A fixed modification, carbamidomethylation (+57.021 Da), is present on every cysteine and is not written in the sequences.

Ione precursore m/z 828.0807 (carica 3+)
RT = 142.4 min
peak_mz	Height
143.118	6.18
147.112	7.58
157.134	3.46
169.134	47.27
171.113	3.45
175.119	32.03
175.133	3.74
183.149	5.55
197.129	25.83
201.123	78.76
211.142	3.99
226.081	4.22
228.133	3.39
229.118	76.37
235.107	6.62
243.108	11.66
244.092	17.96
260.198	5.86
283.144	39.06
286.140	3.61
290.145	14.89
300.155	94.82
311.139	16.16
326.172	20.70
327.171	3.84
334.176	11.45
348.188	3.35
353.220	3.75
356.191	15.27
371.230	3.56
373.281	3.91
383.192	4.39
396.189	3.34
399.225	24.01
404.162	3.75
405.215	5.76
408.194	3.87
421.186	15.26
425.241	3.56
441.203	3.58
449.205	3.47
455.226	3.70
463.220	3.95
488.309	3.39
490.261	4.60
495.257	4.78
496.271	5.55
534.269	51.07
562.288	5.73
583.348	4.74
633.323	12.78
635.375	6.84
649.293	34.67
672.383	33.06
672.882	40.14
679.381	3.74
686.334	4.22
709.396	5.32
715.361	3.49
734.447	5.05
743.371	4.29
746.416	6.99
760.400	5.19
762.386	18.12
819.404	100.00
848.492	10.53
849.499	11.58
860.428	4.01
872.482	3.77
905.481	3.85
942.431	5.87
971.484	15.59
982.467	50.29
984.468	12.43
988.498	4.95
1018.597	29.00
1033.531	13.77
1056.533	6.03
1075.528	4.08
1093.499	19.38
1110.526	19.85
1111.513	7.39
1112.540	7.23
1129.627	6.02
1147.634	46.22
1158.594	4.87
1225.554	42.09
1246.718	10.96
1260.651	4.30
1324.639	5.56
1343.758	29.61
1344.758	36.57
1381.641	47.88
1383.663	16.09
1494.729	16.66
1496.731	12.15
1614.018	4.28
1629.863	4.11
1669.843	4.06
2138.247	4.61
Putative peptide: DIAVYALNQLGVDQYGLDLMDR
How sure: high, 99%
PTMs: none
Molecular formula: C109H172N28O36S
Calculated monoisotopic mass: 2481.2210 Da
Error: -0.3 ppm
Share of listed intensity explained: 57%
Bond coverage: 18 of 21
Protein: Holliday junction branch migration complex subunit RuvB (ruvB, P61529)
Location: 242-263
Order taken from the database: D1-I2, N8-Q9, G11-V12
Annotation: 819.404 = y7 | 300.155 = b3 | 201.123 = a2 | 229.118 = b2 | 534.269 = y4 | 982.467 = y8 | 1381.641 = y12 | 1225.554 = y10 | 649.293 = y5 | 175.119 = y1 | 399.225 = b4 | 1110.526 = y9 | 1093.499 = y9-17 | 762.386 = y6 | 244.092 = internal DQ | 1494.729 = y13 | 971.484 = b9-17 | 356.191 = internal LNQ | 421.186 = y3 | 290.145 = y2 | 633.323 = b6 | 243.108 = internal NQ | 334.176 = internal AVY | 746.416 = b7 | 235.107 = internal YA | 143.118 = internal AV-28 | 405.215 = internal AVYA | 562.288 = b5 | 988.498 = b9 | 404.162 = y3-17 | 286.140 = internal GLD | 371.230 = a4 | 449.205 = internal YGLD | 171.113 = internal AV | 228.133 = internal LN
Probably co-isolated: YFPVEGLNVFDLLK (2+), giving 147.112 = y1 | 260.198 = y2 | 311.139 = b2 | 373.281 = y3 | 408.194 = b3 | 488.309 = y4 | 635.375 = y5 | 734.447 = y6 | 848.492 = y7 | 1018.597 = y9 | 1147.634 = y10 | 1343.758 = y12

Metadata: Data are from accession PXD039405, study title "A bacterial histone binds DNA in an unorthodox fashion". Sample conditions: organism: Bdellovibrio bacteriovorus; material: cells; extract: whole cell extract; method: Q Exactive, HCD, 120 min gradient. Enzymatic digestion was performed using trypsin. Which fragmentation method? HCD.